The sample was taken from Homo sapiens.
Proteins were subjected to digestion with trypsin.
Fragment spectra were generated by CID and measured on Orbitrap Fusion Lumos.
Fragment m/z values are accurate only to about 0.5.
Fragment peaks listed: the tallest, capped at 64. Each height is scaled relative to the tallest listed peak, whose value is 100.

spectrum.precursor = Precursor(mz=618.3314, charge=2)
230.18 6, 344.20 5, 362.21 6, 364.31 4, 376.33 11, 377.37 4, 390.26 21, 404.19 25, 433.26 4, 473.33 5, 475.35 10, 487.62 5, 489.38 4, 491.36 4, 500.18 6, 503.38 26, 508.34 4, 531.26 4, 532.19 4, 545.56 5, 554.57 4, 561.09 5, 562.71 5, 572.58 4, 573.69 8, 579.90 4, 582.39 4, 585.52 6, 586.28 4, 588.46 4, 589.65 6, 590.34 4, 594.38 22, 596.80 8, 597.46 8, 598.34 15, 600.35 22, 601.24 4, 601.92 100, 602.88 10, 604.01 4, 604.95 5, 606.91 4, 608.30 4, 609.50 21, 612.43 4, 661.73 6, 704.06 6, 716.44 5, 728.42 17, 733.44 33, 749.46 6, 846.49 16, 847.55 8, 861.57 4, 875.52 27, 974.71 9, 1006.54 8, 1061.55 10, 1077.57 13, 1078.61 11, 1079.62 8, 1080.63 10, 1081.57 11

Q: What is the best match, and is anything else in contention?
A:
- [TMT6plex]-C[Carbamidomethyl]IPQFWR, probability 0.98

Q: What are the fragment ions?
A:
508.34 y3
733.44 y5
846.49 y6
390.26 b1
503.38 b2
600.35 b3
728.42 b4
875.52 b5
1061.55 b6
344.20 y2-17
491.36 y3-17
716.44 y5-17
582.39 b3-18
362.21 a1
475.35 a2
609.50 prec-18(2+)
601.24 b3+i

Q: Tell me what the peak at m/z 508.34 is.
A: Ion y3 is the peak at m/z 508.34: the last 3 residues (FWR), charge 1+.